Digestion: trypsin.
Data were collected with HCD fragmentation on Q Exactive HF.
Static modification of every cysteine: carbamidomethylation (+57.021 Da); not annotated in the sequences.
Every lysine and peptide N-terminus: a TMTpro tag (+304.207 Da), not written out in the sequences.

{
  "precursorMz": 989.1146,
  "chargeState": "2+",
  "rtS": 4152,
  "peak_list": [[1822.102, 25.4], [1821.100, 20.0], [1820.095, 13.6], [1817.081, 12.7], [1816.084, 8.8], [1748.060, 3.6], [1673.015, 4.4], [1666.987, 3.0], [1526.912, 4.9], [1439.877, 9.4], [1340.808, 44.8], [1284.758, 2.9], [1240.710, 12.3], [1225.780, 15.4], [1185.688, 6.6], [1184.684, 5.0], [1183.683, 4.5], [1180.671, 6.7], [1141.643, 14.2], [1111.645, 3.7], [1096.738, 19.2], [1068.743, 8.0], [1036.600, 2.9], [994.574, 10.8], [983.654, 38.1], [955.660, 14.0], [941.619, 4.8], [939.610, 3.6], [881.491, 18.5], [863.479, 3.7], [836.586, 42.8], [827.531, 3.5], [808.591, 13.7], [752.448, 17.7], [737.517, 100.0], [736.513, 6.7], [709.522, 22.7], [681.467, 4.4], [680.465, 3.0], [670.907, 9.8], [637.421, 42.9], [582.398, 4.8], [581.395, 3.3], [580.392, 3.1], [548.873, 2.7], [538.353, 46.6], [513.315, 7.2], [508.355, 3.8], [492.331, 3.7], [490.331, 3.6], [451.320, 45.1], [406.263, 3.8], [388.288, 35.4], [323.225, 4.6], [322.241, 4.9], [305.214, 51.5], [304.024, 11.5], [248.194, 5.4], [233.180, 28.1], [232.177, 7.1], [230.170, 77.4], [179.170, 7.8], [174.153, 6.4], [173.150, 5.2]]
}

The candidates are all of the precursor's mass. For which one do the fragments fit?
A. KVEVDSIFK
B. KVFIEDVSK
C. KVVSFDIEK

Answer: B
Series b and y, matched ions: 6 for A, 18 for B and 7 for C.

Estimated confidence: 0.99
Interpreted peaks: 305.21: cleaved tag; 451.32: y1; 538.35: y2; 548.87: b4 2+; 637.42: y3; 670.91: b6 2+; 709.52: a1; 737.52: b1; 752.45: y4; 808.59: a2; 836.59: b2; 863.48: y5-H2O; 881.49: y5; 955.66: a3; 983.65: b3; 994.57: y6; 1068.74: a4; 1096.74: b4; 1141.64: y7; 1225.78: b5; 1240.71: y8; 1340.81: b6; 1439.88: b7; 1526.91: b8